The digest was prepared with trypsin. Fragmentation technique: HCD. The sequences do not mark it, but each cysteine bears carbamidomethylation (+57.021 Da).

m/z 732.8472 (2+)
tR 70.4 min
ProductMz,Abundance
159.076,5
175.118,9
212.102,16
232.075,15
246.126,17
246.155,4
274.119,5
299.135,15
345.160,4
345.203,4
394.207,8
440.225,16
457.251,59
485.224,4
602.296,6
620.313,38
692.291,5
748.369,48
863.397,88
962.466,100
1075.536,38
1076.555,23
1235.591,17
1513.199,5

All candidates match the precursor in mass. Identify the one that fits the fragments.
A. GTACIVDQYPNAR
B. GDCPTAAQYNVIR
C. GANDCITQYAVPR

Answer A: GTACIVDQYPNAR.

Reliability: firm
Explained peaks: 962.466 = y8+, 863.397 = y7+, 457.251 = y4+, 748.369 = y6+, 1075.536 = y9+, 620.313 = y5+, 246.126 = int CI-CO, 1235.591 = y10+, 212.102 = b3-H2O+, 440.225 = y4-NH3+, 232.075 = int AC, 175.118 = y1+, 602.296 = b6+, 159.076 = b2+, 274.119 = int CI, 345.160 = int ACI, 246.155 = y2+